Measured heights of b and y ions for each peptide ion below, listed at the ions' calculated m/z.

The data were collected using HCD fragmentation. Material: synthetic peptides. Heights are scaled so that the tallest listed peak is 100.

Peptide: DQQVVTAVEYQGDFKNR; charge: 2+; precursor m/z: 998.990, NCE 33
175.1190 <5> [y1]
244.0928 <48> [b2]
289.1619 <7> [y2]
372.1514 <100> [b3]
417.2568 <4> [y3]
471.2198 <63> [b4]
564.3253 <36> [y4]
570.2882 <11> [b5]
671.3359 <5> [b6]
679.3522 <4> [y5]
714.3493 <4> [y12^2]
736.3737 <17> [y6]
742.3730 <6> [b7]
763.8835 <3> [y13^2]
813.4177 <2> [y14^2]
841.4414 <3> [b8]
864.4323 <13> [y7]
877.4470 <2> [y15^2]
1027.4956 <27> [y8]
1156.5382 <34> [y9]
1255.6066 <29> [y10]
1326.6437 <24> [y11]
1427.6914 <41> [y12]
1526.7598 <23> [y13]
1625.8282 <4> [y14]

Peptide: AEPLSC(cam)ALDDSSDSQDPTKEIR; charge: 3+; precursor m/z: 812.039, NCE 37
175.1190 <16> [y1]
201.0870 <14> [b2]
288.2030 <30> [y2]
298.1397 <6> [b3]
323.6978 <1> [y5^2]
372.2242 <10> [y6^2]
411.2238 <1> [b4]
417.2456 <13> [y3]
429.7376 <1> [y7^2]
498.2558 <1> [b5]
537.2829 <6> [y9^2]
545.3406 <8> [y4]
594.7964 <2> [y10^2]
638.3124 <3> [y11^2]
646.3882 <8> [y5]
681.8284 <6> [y12^2]
739.3419 <7> [y13^2]
743.4410 <100> [y6]
796.8553 <7> [y14^2]
853.3974 <5> [y15^2]
858.4680 <15> [y7]
888.9160 <5> [y16^2]
968.9313 <2> [y17^2]
986.5266 <5> [y8]
1012.4473 <6> [y18^2]
1073.5586 <14> [y9]
1188.5854 <6> [y10]
1275.6176 <6> [y11]
1362.6495 <8> [y12]
1477.6765 <6> [y13]
1576.6432 <1> [b15]
1592.7035 <8> [y14]
1705.7875 <2> [y15]
1776.8246 <1> [y16]

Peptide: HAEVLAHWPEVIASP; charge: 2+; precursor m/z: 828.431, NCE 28
116.0706 <16> [y1]
203.1026 <23> [y2]
209.1033 <14> [b2]
274.1397 <4> [y3]
338.1459 <5> [b3]
437.2143 <5> [b4]
550.2984 <7> [b5]
585.7881 <39> [b10^2]
621.3355 <27> [b6]
635.3224 <100> [b11^2]
691.8644 <81> [b12^2]
727.3830 <79> [b13^2]
758.3944 <14> [b7]
770.8990 <61> [b14^2]
944.4737 <33> [b8]
1269.6375 <13> [b11]
1382.7216 <9> [b12]
1453.7587 <8> [b13]

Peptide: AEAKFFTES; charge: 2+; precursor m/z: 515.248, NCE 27
106.0499 <55> [y1]
201.0870 <96> [b2]
235.0925 <16> [y2]
272.1241 <9> [b3]
336.1401 <11> [y3]
347.6816 <1> [b6^2]
398.2054 <7> [b7^2]
400.2191 <6> [b4]
462.7267 <6> [b8^2]
479.7295 <1> [y8^2]
483.2086 <3> [y4]
547.2875 <13> [b5]
630.2770 <6> [y5]
694.3559 <29> [b6]
758.3719 <17> [y6]
795.4036 <48> [b7]
829.4091 <100> [y7]
924.4462 <26> [b8]
958.4517 <7> [y8]

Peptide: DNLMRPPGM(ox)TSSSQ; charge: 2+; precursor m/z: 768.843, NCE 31
147.0764 <42> [y1]
230.0771 <52> [b2]
234.1084 <42> [y2]
321.1405 <10> [y3]
343.1612 <35> [b3]
408.1725 <4> [y4]
474.2017 <4> [b4]
509.2202 <4> [y5]
514.7363 <3> [b9^2]
565.2601 <3> [b10^2]
597.7657 <1> [y11^2]
608.7761 <2> [b11^2]
630.3028 <100> [b5]
652.2921 <2> [b12^2]
695.8081 <2> [b13^2]
713.2770 <1> [y7]
727.3556 <5> [b6]
810.3298 <4> [y8]
824.4083 <1> [b7]
881.4298 <5> [b8]
907.3826 <55> [y9]
1028.4652 <13> [b9]
1063.4836 <20> [y10]
1129.5128 <9> [b10]
1194.5242 <14> [y11]
1216.5449 <15> [b11]
1303.5769 <14> [b12]
1307.6083 <2> [y12]
1390.6090 <10> [b13]

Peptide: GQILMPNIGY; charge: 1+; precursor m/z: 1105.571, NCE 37
182.0812 <6> [y1]
186.0873 <100> [b2]
239.1026 <7> [y2]
299.1714 <84> [b3]
352.1867 <5> [y3]
412.2554 <9> [b4]
466.2296 <2> [y4]
543.2960 <1> [b5]
563.2824 <13> [y5]
694.3229 <1> [y6]

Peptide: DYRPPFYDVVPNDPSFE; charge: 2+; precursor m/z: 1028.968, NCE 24
148.0604 <1> [y1]
279.0975 <1> [b2]
295.1288 <5> [y2]
382.1609 <1> [y3]
435.1987 <11> [b3]
479.2137 <28> [y4]
532.2514 <1> [b4]
577.2693 <1> [b9^2]
594.2406 <5> [y5]
626.8035 <1> [b10^2]
675.3299 <1> [b11^2]
708.2835 <1> [y6]
776.3726 <1> [b6]
789.8648 <1> [b13^2]
805.3363 <100> [y7]
838.3912 <2> [b14^2]
881.9072 <1> [b15^2]
889.9229 <1> [y15^2]
904.4047 <7> [y8]
939.4359 <2> [b7]
955.4414 <3> [b16^2]
1003.4731 <1> [y9]
1054.4629 <3> [b8]
1118.5000 <1> [y10]
1153.5312 <6> [b9]
1252.5997 <59> [b10]
1281.5634 <1> [y11]
1349.6525 <1> [b11]
1463.6954 <1> [b12]
1578.7223 <1> [b13]